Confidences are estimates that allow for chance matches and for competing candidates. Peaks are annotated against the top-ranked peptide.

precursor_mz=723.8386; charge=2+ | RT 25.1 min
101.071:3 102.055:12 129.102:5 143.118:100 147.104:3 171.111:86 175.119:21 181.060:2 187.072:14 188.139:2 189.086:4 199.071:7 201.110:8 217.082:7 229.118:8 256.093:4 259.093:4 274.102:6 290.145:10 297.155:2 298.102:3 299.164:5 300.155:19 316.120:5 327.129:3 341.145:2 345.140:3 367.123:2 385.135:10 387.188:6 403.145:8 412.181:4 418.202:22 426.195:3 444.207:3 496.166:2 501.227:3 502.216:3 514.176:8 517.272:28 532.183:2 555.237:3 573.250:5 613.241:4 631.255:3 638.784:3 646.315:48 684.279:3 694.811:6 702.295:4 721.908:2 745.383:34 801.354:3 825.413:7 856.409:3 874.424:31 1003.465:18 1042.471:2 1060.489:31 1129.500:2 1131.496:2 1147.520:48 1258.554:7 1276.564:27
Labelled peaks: y1 at 175.119, y2 at 290.145, y3 at 418.202, y4 at 517.272, y5 at 646.315, y6 at 745.383, y7 at 874.424, y8 at 1003.465, y9 at 1060.489, y10 at 1147.520, y11 at 1276.564, y11++ at 638.784, b2 at 171.111, b3 at 300.155, b4 at 387.188, b5 at 444.207, b6 at 573.250, b7 at 702.295, b8 at 801.354, y7-H2O at 856.409, y9-H2O at 1042.471, y10-H2O at 1129.500, y11-H2O at 1258.554, b5-H2O at 426.195, b6-H2O at 555.237, b7-H2O at 684.279, a2 at 143.118, internal-GE at 187.072, internal-ES-CO at 189.086, internal-ES-H2O at 199.071, internal-ES at 217.082, internal-VE at 229.118, internal-ESG-H2O at 256.093, internal-EE at 259.093, internal-ESG at 274.102, internal-ESGE at 403.145, Imm-Q at 101.071, Imm-E at 102.055
Top candidate: AVESGEEVEVQDR (prob. 99%)
Elemental formula: C58H95N17O26 | Monoisotopic mass: 1445.6634 Da | Mass error: -0.5 ppm | Explained intensity: 86% | Backbone bonds with an ion: 11 of 12 | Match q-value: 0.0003 | Precursor neutral mass: 1445.663 Da

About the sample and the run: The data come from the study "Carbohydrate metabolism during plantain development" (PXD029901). The sample under study is from Musa AAB Group. Lyophilized fruit pulp; phenol extraction with ammonium acetate precipitation; 20 µg protein trypsin digested, C18 spin column cleanup; Ultimate 3000 UPLC with Q Exactive Orbitrap; label-free quantification in Progenesis with Mascot search. Digestion enzyme: trypsin. Source instrument: Q Exactive.